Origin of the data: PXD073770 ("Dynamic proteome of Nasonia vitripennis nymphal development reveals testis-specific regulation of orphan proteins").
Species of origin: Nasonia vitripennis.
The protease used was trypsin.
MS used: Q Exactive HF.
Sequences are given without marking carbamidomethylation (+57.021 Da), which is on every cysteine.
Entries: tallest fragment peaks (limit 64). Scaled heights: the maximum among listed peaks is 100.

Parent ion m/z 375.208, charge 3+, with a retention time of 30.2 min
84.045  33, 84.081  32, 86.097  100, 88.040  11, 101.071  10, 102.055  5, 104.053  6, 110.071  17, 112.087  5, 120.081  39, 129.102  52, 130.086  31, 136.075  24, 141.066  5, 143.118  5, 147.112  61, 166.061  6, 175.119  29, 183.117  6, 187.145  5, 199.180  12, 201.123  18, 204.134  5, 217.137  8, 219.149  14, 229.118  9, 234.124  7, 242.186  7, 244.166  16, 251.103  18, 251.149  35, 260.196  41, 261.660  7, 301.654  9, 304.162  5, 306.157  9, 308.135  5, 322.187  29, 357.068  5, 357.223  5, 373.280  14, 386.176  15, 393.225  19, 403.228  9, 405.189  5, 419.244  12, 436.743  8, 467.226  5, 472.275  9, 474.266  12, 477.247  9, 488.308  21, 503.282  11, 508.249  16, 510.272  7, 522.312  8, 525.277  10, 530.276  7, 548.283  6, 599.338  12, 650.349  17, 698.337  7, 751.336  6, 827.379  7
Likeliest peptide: LHAADQDILK 0.99
Formula: C49H82N14O16 | Intensity explained: 58% | Measured neutral mass: 1122.602 Da | Stretches of unproven order: L1-H2
Peaks accounted for: 147.112 y1; 260.196 y2; 373.280 y3; 187.145 y3++; 488.308 y4; 251.149 b2; 322.187 b3; 393.225 b4; 508.249 b5; 751.336 b7; 129.102 y1-H2O; 130.086 y1-NH3; 242.186 y2-H2O; 599.338 y5-NH3; 201.123 internal DI-CO; 229.118 internal DI; 84.045 imm. Q-NH3; 84.081 imm. K-NH3; 86.097 imm. L/I; 88.040 imm. D; 101.071 imm. Q; 110.071 imm. H